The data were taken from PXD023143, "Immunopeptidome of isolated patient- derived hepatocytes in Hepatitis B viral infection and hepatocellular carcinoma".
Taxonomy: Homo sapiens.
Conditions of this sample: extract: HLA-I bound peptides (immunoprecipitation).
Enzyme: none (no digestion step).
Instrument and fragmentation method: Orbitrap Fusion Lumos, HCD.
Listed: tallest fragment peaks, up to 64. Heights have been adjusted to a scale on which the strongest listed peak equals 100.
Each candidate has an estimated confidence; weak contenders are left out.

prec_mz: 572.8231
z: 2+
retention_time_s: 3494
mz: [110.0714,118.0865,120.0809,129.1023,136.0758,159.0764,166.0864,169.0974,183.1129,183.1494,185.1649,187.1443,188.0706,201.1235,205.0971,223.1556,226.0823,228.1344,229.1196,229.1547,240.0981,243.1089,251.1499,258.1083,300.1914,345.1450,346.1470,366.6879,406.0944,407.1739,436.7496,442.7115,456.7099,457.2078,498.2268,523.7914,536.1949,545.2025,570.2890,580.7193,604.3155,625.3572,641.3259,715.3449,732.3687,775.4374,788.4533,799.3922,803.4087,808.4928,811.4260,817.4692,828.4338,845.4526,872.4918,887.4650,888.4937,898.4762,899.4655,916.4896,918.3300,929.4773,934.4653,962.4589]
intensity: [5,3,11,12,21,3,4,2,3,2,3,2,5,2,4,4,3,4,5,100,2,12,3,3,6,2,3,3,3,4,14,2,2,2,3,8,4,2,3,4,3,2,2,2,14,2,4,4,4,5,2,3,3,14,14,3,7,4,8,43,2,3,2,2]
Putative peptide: KFAQEQIAPL
Posterior probability: 90%
Formula: C53H85N13O15
Theoretical neutral mass: 1143.6288 Da
Mass error: +2.5 ppm
Share of listed intensity explained: 52%
Bonds covered: 4 of 9
Protein match: Short/branched chain specific acyl-CoA dehydrogenase, mitochondrial (ACADSB, P45954)
Location: 70-79
Species: Homo sapiens
Peak assignments:
229.1547 → y2
916.4896 → b8
732.3687 → b6
845.4526 → b7
120.0809 → immonium F
899.4655 → b8-NH3
888.4937 → a8
300.1914 → y3
898.4762 → b8-H2O
258.1083 → int QE
604.3155 → b5
366.6879 → b6++
828.4338 → b7-NH3
457.2078 → int AQEQ
169.0974 → int AP
715.3449 → b6-NH3
240.0981 → int QE-H2O